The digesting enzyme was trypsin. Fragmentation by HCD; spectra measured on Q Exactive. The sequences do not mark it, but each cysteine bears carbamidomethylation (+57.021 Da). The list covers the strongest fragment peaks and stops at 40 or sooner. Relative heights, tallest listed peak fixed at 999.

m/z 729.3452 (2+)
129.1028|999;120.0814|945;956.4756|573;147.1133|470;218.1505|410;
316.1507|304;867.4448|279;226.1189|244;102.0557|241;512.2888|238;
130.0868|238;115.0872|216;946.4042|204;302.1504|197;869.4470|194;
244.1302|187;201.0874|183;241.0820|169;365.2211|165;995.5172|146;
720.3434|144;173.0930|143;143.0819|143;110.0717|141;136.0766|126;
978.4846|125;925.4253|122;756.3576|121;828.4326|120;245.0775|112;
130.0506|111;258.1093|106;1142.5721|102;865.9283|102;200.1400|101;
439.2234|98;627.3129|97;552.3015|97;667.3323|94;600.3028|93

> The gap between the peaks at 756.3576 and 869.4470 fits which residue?
Here the gap is 113.0894, a match for leucine or isoleucine (L/I) with its residue mass of 113.0841.

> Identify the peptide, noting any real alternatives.
(+42.01)-SEDKSLEDFFAK
Posterior probability: 0.99

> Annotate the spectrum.
102.0557 a1
120.0814 imm(F)
129.1028 y1-H2O
130.0506 b1
130.0868 y1-NH3
147.1133 y1
200.1400 y2-H2O
218.1505 y2
241.0820 b2-H2O
244.1302 internal DK
245.0775 internal ED
365.2211 y3
512.2888 y4
600.3028 y10++
627.3129 y5
720.3434 precursor-H2O++
756.3576 y6
869.4470 y7
946.4042 b8
956.4756 y8

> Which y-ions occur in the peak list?
y1, y2, y3, y4, y5, y6, y7, y8 and y10.